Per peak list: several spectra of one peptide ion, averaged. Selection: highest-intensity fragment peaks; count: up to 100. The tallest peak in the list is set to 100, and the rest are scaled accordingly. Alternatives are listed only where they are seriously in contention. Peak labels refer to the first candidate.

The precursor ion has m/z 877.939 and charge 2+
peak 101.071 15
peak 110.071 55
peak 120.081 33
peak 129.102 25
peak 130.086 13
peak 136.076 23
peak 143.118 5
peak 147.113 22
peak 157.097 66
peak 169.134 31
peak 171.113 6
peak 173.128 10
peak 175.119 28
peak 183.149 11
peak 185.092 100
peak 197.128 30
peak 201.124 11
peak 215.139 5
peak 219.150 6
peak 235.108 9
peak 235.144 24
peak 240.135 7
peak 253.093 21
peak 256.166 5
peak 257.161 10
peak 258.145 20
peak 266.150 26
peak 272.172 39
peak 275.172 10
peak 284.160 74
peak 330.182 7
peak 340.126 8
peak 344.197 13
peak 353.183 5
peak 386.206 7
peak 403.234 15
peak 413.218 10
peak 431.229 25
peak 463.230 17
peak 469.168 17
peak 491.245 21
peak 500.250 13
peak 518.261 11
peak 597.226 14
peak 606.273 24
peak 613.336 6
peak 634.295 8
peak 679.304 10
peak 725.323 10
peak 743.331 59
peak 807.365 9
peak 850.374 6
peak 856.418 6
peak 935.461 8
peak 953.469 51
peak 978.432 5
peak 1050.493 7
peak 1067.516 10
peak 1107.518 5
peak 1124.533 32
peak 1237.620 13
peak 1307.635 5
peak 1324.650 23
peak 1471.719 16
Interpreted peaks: 147.11 y1, 275.17 y2, 491.25 y4, 606.27 y5, 743.33 y6, 856.42 y7, 953.47 y8, 1067.52 y9, 1124.53 y10, 1237.62 y11, 1324.65 y12, 1471.72 y13, 185.09 b2, 284.16 b3, 431.23 b4, 518.26 b5, 129.10 y1-H2O, 130.09 y1-NH3, 257.16 y2-H2O, 258.15 y2-NH3, 386.21 y3-H2O, 725.32 y6-H2O, 935.46 y8-H2O, 1050.49 y9-NH3, 1307.64 y12-NH3, 266.15 b3-H2O, 413.22 b4-H2O, 500.25 b5-H2O, 613.34 b6-H2O, 157.10 a2, 256.17 a3, 403.23 a4, 143.12 LG-CO internal, 169.13 PV-CO internal, 171.11 LG internal, 173.13 SL-CO internal, 197.13 PV internal, 201.12 SL internal, 235.11 FS internal, 253.09 HD internal, 340.13 HDS internal, 344.20 PVF internal, 463.23 PIHD internal, 469.17 HDSE internal, 679.30 PIHDSE internal, 101.07 immonium Q, 110.07 immonium H, 120.08 immonium F
Interpretation: SPVFSLGNPIHDSEQK
Estimated probability: 0.99
Modified residues: none; Bond coverage: 13 of 15; Protein match: Protein AroM (aroM, P0AE28); Position in protein: 155-170; Protein's organism: Escherichia coli; Order not fixed by the main ion series: S1-P2, S13-E14

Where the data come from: Sample species: Escherichia coli. Peptide fragmentation: HCD.